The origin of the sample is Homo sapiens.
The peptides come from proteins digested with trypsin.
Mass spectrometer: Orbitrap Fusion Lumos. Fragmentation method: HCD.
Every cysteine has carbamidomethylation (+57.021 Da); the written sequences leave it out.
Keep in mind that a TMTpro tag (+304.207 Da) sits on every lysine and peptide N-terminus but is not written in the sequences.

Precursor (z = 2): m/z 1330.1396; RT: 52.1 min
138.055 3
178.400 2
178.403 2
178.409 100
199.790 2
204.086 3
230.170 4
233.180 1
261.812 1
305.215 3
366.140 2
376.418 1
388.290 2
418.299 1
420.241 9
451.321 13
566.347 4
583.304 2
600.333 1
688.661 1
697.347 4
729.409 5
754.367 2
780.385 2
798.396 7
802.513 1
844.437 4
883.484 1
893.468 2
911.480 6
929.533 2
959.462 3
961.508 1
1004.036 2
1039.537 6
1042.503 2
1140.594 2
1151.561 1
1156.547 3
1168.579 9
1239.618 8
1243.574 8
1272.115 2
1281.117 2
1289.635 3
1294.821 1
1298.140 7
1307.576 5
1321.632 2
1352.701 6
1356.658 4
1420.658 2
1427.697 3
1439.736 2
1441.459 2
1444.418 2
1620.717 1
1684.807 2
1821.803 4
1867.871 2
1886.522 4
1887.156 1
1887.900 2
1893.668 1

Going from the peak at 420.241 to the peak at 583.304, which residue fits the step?
A gap of 163.063 fits tyrosine (Y), residue mass 163.063.

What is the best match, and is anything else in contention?
DYNTLQEALSNM(+15.99)DDYDK (high)

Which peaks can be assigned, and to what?
  451.321 y1
  420.241 b1
  1168.579 b7
  1239.618 b8
  1243.574 y8-CH4SO
  798.396 b4
  1298.140 precursor-CH4SO++
  1352.701 b9
  911.480 b5
  1039.537 b6
  729.409 y3
  1307.576 y8
  844.437 y4
  697.347 b3
  566.347 y2
  1356.658 y9-CH4SO
  305.215 intact tag
  1427.697 y10-CH4SO
  1156.547 y7-CH4SO
  959.462 y5
  1042.503 y6-CH4SO
  1420.658 y9
  893.468 b5-H2O
  1321.632 precursor-NH3++
  1439.736 b10
  583.304 b2
  1684.807 y12-CH4SO
  780.385 b4-H2O
  883.484 a5
  1151.561 b7-NH3